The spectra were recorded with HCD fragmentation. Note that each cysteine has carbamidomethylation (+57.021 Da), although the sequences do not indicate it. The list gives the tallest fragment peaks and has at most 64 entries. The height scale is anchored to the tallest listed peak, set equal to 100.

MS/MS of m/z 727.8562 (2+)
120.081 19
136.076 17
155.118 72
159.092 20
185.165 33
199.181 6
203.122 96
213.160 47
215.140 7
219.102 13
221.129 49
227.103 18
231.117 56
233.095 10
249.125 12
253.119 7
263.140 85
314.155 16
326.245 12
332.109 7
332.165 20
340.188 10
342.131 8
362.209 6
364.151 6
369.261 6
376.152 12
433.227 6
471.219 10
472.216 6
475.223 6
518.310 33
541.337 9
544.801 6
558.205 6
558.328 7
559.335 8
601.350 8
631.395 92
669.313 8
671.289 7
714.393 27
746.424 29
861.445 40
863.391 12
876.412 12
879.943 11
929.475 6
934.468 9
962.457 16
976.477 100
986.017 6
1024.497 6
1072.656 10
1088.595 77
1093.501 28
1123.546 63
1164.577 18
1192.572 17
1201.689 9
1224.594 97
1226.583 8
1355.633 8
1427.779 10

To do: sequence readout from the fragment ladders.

At charge 2+, a precursor m/z of 727.8562 gives a neutral mass of 1453.698 Da.

y-ion series, C-terminus onward, starting at 19.018 (water plus a proton):
y2 263.140: +244.122 = a gap consistent with F + P, or L/I + M
y3 362.209: +99.069 = V
y4 518.310: +156.101 = R
y5 631.395: +113.085 = L/I
y6 746.424: +115.029 = D
y7 861.445: +115.021 = D
y8 976.477: +115.032 = D
y9 1123.546: +147.069 = F
y10 1224.594: +101.048 = T
y11 1355.633: +131.039 = M
From: last y ion; to: whole peptide (MH+); difference: 99.07 = V

The b ions, taken from the N-terminus, build up from a proton (1.007):
b2 231.117: +230.110 = a gap consistent with E + T, or M + V
b3 332.165: +101.048 = T
b? 1093.501: +761.336 = an unread stretch
b? 1192.572: +99.071 = V
From the last b ion to the whole peptide (MH+, less water): 244.12 = a gap consistent with F + P, or L/I + M

Reading, N- to C-terminus: VMTFDDDLRV[gap 244.122] (unresolved stretches are given as masses). Each L may be isoleucine.

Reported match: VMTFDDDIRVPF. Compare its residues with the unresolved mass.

Gap 244.122 -> PF (244.121)
The peptide's calculated mass is 1453.691 Da.

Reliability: secure
Identified fragments: {"Imm-F": 120.081, "a2": 203.122, "TF-CO internal": 221.129, "b2": 231.117, "MT internal": 233.095, "TF internal": 249.125, "y2": 263.140, "b3-H2O": 314.155, "b3": 332.165, "y3": 362.209, "TFD internal": 364.151, "IRV internal": 369.261, "y4": 518.310, "y5": 631.395, "y11-H2O^2+": 669.313, "y6": 746.424, "y7": 861.445, "y8": 976.477, "b9": 1093.501, "y9": 1123.546, "a10": 1164.577, "b10": 1192.572, "y10": 1224.594, "y11": 1355.633}